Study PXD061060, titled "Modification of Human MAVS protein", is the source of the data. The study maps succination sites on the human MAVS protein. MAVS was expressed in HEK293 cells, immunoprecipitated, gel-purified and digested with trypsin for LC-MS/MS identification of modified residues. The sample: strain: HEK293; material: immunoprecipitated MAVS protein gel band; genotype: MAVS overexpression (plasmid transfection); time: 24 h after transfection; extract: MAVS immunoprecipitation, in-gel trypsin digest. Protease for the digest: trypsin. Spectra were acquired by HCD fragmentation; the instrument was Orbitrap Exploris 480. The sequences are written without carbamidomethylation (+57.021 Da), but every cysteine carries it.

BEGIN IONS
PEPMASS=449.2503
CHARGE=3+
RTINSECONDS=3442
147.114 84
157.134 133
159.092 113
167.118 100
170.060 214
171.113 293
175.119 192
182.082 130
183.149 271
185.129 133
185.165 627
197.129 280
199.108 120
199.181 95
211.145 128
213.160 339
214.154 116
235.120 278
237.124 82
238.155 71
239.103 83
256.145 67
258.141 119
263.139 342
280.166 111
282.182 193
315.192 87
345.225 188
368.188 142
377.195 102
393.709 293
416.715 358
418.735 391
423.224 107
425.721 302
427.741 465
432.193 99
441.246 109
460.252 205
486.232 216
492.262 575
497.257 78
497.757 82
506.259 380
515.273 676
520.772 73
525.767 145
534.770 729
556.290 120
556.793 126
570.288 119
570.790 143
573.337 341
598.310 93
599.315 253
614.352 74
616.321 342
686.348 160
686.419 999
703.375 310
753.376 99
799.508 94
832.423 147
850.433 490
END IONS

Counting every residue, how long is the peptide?
Number of residues: 12.

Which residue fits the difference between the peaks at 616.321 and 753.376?
The separation is 137.055, consistent with histidine (H) at residue mass 137.059.

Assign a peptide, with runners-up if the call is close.
TPLAIPHTPWGR
Assignment confidence: 99%
Other contenders: none

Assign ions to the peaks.
159.092 → immonium W
171.113 → a2
175.119 → y1
199.108 → b2
258.141 → y4 2+
282.182 → internal PLA
368.188 → y6-H2O 2+
377.195 → y6 2+
416.715 → y7-H2O 2+
425.721 → y7 2+
515.273 → y4
598.310 → y5-H2O
616.321 → y5
753.376 → y6
832.423 → y7-H2O
850.433 → y7

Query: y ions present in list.
y1, y4, y5, y6 and y7.